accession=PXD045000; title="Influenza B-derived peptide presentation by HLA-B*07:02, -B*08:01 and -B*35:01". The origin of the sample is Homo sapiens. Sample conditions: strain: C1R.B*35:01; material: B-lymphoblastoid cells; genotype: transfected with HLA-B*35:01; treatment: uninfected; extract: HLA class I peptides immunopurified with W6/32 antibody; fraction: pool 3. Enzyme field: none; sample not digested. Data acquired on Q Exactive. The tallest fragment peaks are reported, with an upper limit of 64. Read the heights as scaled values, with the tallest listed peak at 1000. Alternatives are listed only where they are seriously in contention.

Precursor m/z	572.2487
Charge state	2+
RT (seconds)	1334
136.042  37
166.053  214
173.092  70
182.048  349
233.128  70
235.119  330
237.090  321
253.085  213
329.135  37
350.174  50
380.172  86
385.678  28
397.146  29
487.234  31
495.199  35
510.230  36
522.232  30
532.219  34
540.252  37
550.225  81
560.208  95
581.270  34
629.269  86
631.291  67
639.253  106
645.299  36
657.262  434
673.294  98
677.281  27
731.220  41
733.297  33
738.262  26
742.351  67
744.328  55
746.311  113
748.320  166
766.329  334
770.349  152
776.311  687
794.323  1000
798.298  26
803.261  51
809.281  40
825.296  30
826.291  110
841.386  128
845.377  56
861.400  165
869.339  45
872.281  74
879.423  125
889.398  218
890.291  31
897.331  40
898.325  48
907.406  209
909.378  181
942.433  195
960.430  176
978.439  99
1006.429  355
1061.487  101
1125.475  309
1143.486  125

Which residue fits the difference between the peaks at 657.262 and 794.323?
The gap is 137.061, which matches histidine (H), residue mass 137.059.

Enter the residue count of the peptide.
It has 10 residues.

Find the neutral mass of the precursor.
Applying (m/z − 1.00728) × 2 yields 1142.483 Da.

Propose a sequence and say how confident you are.
HPYDSGHIAM[+15.9949] 99%

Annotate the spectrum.
166.053  y1
237.090  y2
350.174  y3
487.234  y4
631.291  y6
746.311  y7
909.378  y8
1006.429  y9
235.119  b2
657.262  b6
329.135  b6++
794.323  b7
907.406  b8
978.439  b9
173.092  y2-CH4SO
845.377  y8-CH4SO
942.433  y9-CH4SO
380.172  b3-H2O
495.199  b4-H2O
639.253  b6-H2O
776.311  b7-H2O
889.398  b8-H2O
960.430  b9-H2O
629.269  a6
766.329  a7
540.252  prec-CH4SO++
1143.486  prec
397.146  internal-DSGH

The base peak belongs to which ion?
What appears at m/z 794.323 is b7, namely the first 7 residues (HPYDSGH), charge 1+.

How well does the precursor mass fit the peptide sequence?
The error is +1.2 ppm relative to the theoretical m/z of 572.2480.